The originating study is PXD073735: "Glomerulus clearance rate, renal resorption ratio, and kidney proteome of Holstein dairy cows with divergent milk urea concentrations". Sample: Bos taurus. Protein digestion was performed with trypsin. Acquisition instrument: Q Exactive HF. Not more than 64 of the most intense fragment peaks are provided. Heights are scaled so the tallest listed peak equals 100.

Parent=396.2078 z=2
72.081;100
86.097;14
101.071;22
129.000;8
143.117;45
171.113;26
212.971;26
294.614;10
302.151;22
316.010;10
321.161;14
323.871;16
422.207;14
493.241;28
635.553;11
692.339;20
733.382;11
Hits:
1. VAQATC(+71.04)K - high
Chemical formula: C32H58N10O11S
Monoisotopic mass: 790.4007 Da
Backbone bonds with an ion: 5 of 6
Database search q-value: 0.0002
Taxon: Bos taurus
Precursor neutral mass: 790.401 Da
Order not shown by the fragments: C6-K7
Fragment ions: y2 = 321.161 | y3 = 422.207 | y4 = 493.241 | y6 = 692.339 | b2 = 171.113 | y5-H2O++ = 302.151 | a2 = 143.117 | V immonium = 72.081 | Q immonium = 101.071